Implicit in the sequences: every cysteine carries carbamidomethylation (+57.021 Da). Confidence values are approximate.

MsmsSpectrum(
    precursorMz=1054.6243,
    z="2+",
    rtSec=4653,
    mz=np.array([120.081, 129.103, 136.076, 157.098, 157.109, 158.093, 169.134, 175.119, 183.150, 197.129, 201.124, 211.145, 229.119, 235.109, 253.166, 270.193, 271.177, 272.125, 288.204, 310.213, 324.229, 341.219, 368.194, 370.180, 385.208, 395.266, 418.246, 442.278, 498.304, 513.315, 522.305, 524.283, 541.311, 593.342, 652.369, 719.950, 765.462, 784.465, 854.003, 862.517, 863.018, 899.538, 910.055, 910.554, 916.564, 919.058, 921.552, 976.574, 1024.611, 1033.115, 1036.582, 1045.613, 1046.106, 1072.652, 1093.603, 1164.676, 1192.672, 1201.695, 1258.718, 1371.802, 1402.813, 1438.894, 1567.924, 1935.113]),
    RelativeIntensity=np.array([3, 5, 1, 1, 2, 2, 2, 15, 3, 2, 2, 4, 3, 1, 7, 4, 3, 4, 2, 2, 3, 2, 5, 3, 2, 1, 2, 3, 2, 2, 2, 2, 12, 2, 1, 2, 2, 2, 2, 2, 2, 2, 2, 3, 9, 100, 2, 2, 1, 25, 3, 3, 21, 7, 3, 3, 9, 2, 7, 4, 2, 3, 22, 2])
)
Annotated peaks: 175.119: y1 | 288.204: y2 | 522.305: y4 | 593.342: y5 | 916.564: y8 | 1072.652: y10 | 1201.695: y11 | 1258.718: y12 | 1371.802: y13 | 1567.924: y15 | 784.465: y15++ | 862.517: y16++ | 919.058: y17++ | 976.574: y18++ | 157.098: b1 | 272.125: b2 | 385.208: b3 | 541.311: b4 | 1036.582: b9 | 1093.603: b10 | 1192.672: b11 | 1402.813: b13 | 157.109: y1-H2O | 158.093: y1-NH3 | 270.193: y2-H2O | 271.177: y2-NH3 | 418.246: y3-NH3 | 899.538: y8-NH3 | 854.003: y16-NH3++ | 910.055: y17-H2O++ | 1935.113: y18-NH3 | 524.283: b4-NH3 | 129.103: a1 | 513.315: a4 | 1164.676: a11 | 1045.613: parent-H2O++ | 1046.106: parent-NH3++ | 169.134: PV-CO internal | 183.150: PI-CO internal | 197.129: PV internal | 201.124: DL-CO internal | 211.145: PI internal | 229.119: DL internal | 235.109: SF internal | 310.213: PVL internal | 324.229: PIL internal | 395.266: PILA internal | 120.081: immonium F | 863.018: y16++ iso1 | 910.554: y17-H2O++ iso1
Peptide matches:
1. (+43.01)-IDLRPVLGEGVPILASFLR - 0.99
Modified residues: carbamylation on the N-terminus
Elemental formula: C97H162N26O26
Calculated monoisotopic mass: 2107.2154 Da
Intensity explained: 84%
Species: Homo sapiens
Observed mass: 2107.234 Da
Order taken from the database: P5-V6, P12-I13, S16-F17

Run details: Sample from Homo sapiens. Experimental condition: clinical group: histologically normal; time: adult; material: natural killer cells; extract: basic reversed-phase peptide fractionation; method: basic reversed-phase fractionation, LTQ Orbitrap Elite; fraction: 16. Protease used: trypsin. The data were collected using HCD fragmentation.